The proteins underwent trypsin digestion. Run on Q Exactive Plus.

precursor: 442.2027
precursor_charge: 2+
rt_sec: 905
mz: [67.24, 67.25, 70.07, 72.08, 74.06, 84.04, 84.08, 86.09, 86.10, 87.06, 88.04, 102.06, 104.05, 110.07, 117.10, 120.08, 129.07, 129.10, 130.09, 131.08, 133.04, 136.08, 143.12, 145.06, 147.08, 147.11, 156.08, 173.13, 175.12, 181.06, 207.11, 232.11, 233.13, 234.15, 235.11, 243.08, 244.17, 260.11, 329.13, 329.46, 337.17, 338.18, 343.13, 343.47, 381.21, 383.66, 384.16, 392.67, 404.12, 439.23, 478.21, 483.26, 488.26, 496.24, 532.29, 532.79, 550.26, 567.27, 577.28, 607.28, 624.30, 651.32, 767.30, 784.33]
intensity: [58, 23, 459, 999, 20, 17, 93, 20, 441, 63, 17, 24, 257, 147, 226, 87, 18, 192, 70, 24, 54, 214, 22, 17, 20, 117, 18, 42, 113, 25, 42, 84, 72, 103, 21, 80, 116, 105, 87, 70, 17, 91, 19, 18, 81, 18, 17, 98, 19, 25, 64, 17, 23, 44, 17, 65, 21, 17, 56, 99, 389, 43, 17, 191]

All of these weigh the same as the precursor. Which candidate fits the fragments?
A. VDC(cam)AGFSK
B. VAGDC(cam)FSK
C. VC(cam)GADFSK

Option C: VC(cam)GADFSK.

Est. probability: 0.99
Peak labels:
72.08	imm. V
84.08	imm. K-NH3
88.04	imm. D
120.08	imm. F
129.07	int(GA)
129.10	y1-H2O+
130.09	y1-NH3+
133.04	imm. C(cam)
147.11	y1+
207.11	int(FS-CO)
232.11	a2+
234.15	y2+
235.11	int(FS)
260.11	b2+
381.21	y3+
383.66	y7-H2O++
384.16	y7-NH3++
392.67	y7++
404.12	int(C(cam)GAD)
496.24	y4+
567.27	y5+
607.28	y6-NH3+
624.30	y6+
767.30	y7-NH3+
784.33	y7+